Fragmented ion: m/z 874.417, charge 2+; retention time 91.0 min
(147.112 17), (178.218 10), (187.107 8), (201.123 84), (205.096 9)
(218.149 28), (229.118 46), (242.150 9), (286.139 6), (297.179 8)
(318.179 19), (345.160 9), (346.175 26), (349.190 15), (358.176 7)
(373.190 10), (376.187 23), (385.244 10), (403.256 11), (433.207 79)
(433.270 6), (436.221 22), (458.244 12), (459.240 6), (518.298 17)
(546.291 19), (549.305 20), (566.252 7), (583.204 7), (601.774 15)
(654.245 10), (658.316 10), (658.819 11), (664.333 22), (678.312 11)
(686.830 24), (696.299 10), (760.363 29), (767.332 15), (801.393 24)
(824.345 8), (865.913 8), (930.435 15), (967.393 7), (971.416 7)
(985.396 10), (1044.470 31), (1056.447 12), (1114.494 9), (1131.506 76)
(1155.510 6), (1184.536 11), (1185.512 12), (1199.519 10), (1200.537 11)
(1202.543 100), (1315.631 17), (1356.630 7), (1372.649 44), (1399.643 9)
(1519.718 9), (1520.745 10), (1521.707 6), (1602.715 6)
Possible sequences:
1. DLFGLASNEHDLSMAK 0.99
Elemental formula: C75H118N20O26S | Monoisotopic mass: 1746.8247 Da | Share of listed intensity explained: 77% | From protein: DCC-interacting protein 13-beta (APPL2, Q8NEU8) | Protein positions: 131-146
What each peak is:
(147.112 17) y1, (178.218 10) ?, (187.107 8) ?, (201.123 84) a2, (205.096 9) internal FG
(218.149 28) y2, (229.118 46) b2, (242.150 9) internal GLA, (286.139 6) ?, (297.179 8) ?
(318.179 19) internal LFG, (345.160 9) ?, (346.175 26) ?, (349.190 15) y3, (358.176 7) b3-18
(373.190 10) ?, (376.187 23) b3, (385.244 10) ?, (403.256 11) ?, (433.207 79) b4
(433.270 6) ?, (436.221 22) y4, (458.244 12) ?, (459.240 6) ?, (518.298 17) a5
(546.291 19) b5, (549.305 20) y5, (566.252 7) y10(2+), (583.204 7) ?, (601.774 15) y11(2+)
(654.245 10) ?, (658.316 10) y12(2+), (658.819 11) y12(2+) M+1, (664.333 22) y6, (678.312 11) y13-17(2+)
(686.830 24) y13(2+), (696.299 10) ?, (760.363 29) y14(2+), (767.332 15) ?, (801.393 24) y7
(824.345 8) ?, (865.913 8) p-17(2+), (930.435 15) y8, (967.393 7) ?, (971.416 7) ?
(985.396 10) ?, (1044.470 31) y9, (1056.447 12) ?, (1114.494 9) ?, (1131.506 76) y10
(1155.510 6) ?, (1184.536 11) y11-18, (1185.512 12) y11-17, (1199.519 10) b11, (1200.537 11) ?
(1202.543 100) y11, (1315.631 17) y12, (1356.630 7) ?, (1372.649 44) y13, (1399.643 9) b13
(1519.718 9) y14, (1520.745 10) ?, (1521.707 6) ?, (1602.715 6) ?

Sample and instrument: Sample from Homo sapiens. Conditions of this sample: material: retinal pigment epithelium, organelle-enriched fraction; clinical group: early AMD (Minnesota Grading System stage 2). Protease for the digest: trypsin. For these measurements the instrument was Orbitrap Fusion Lumos.